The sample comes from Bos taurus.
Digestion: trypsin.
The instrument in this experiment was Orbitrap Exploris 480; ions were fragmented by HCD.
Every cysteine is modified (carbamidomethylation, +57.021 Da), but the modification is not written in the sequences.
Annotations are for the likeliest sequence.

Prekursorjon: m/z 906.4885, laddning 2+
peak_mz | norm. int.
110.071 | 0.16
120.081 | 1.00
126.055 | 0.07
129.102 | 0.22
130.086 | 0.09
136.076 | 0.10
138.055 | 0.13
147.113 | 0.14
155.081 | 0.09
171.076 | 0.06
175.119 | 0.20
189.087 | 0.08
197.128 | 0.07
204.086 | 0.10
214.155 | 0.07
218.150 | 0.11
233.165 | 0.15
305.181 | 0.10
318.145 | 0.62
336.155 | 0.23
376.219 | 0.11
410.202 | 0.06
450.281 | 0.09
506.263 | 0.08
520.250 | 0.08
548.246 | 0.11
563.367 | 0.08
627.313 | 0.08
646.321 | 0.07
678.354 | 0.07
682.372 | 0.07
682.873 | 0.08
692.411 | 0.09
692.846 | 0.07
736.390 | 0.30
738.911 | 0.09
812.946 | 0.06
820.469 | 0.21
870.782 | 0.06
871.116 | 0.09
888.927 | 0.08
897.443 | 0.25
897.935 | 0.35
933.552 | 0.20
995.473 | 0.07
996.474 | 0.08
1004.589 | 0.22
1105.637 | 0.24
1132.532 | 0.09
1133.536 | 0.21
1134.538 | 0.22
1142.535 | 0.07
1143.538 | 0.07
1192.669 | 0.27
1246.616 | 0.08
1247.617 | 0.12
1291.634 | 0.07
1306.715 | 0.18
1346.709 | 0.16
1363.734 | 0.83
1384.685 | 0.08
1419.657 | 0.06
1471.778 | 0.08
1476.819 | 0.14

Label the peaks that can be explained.
imm. F 120.081
b2-H2O 171.076
y1 175.119
b2 189.087
b3-H2O 318.145
b3 336.155
y3 450.281
b5 506.263
y4 563.367
y12 2+ 682.372
y12 2+ iso1 682.873
y5 692.411
y13 2+ 738.911
y6 820.469
y7 933.552
y8 1004.589
y9 1105.637
y10 1192.669
y11 1306.715
y12-NH3 1346.709
y12 1363.734
y13 1476.819

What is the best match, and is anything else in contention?
STFIGNSTAIQELFKR (near certain, 99%)

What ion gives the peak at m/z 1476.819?
The ion y13 gives the peak at m/z 1476.819; it corresponds to the last 13 residues (IGNSTAIQELFKR), charge 1+.